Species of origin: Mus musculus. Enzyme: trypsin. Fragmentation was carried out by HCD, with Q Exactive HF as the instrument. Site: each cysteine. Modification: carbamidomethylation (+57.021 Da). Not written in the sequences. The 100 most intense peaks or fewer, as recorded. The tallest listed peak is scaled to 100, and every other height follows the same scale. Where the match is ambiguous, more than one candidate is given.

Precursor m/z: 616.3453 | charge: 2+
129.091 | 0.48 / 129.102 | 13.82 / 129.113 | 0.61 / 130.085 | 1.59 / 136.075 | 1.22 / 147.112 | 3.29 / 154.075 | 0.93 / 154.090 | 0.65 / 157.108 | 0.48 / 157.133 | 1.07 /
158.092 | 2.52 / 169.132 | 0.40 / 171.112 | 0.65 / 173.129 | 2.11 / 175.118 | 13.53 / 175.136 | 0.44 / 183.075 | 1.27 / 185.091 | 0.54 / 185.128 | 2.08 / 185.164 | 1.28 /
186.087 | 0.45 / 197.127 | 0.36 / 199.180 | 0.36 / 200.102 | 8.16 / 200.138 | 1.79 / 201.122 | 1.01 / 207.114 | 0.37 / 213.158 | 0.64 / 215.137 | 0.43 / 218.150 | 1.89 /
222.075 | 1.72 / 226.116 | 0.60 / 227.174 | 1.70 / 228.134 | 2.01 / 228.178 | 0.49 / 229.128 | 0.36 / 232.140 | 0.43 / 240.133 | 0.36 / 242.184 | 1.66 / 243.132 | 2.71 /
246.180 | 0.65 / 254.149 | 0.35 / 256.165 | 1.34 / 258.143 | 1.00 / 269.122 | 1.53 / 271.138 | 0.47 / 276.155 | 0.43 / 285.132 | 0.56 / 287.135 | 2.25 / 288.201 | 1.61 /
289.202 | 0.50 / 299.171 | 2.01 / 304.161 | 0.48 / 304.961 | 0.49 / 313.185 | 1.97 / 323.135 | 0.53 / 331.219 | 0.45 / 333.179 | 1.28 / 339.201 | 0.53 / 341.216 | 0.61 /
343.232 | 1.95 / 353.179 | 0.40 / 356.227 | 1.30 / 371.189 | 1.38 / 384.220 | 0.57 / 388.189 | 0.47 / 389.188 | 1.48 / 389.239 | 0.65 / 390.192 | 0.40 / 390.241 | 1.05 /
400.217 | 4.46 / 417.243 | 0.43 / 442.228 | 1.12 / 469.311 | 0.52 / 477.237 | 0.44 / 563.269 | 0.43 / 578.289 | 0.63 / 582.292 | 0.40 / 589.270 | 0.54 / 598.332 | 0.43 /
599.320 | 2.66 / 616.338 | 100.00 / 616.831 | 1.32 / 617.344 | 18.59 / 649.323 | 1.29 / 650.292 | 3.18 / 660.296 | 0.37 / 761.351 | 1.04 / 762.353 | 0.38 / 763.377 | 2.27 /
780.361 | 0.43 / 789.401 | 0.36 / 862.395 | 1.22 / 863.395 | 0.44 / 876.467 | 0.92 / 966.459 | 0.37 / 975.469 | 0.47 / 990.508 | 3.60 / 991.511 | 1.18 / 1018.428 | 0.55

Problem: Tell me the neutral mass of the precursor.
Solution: 1230.676 Da = 2 × (m/z − 1.00728).

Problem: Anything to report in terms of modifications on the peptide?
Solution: Negative.

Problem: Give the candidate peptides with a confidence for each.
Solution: IKNIISTEDAK
How sure: high
Competing matches: n/a

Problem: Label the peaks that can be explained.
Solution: 129.102 (y1-18); 130.085 (y1-17); 147.112 (y1); 200.138 (y2-18); 201.122 (y2-17); 218.150 (y2); 242.184 (b2); 333.179 (y3); 339.201 (b3-17); 356.227 (b3); 469.311 (b4); 563.269 (y5); 650.292 (y6); 763.377 (y7); 876.467 (y8); 990.508 (y9); 991.511 (y9 13C)

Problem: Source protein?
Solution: Splicing factor C9orf78 homolog (Q3TQI7), residues 184 to 194.

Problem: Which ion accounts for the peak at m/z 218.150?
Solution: The peak at m/z 218.150 is y2: the last 2 residues (AK), charge 1+.

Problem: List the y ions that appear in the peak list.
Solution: y1, y2, y3, y5, y6, y7, y8 and y9.